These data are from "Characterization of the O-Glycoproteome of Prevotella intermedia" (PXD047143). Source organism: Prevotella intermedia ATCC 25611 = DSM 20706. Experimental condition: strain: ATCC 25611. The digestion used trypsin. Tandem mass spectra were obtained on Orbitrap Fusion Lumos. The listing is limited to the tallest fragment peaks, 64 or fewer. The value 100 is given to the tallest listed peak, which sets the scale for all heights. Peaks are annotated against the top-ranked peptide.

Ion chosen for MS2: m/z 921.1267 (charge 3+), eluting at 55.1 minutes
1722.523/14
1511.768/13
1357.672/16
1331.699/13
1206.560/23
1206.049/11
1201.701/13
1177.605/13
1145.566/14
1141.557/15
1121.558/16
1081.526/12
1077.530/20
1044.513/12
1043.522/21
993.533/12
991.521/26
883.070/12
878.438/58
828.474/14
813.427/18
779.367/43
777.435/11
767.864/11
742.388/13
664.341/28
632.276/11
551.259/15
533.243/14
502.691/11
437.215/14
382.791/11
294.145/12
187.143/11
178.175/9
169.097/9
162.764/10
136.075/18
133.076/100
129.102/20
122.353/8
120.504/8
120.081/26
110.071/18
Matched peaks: y6+ at 742.388; y7+ +A at 813.427; y9+ +TE at 1043.522; y12+ +SLN at 1357.672; b8+ at 1077.530; b9+ +E at 1206.560; Y immonium at 136.075
Suggested sequence: KIEELYWDEVVSLNTEAAYLGYR
Certainty: 0.90
Close rivals: none
Modified residues: none
Molecular formula: C127H189N29O40
Theoretical neutral mass: 2760.3647 Da
Mass error: -2.3 ppm
Intensity explained: 16%
Bond coverage: 6 of 22
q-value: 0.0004
Order not shown by the fragments: K1-D8, S12-N14, T15-E16, A18-R23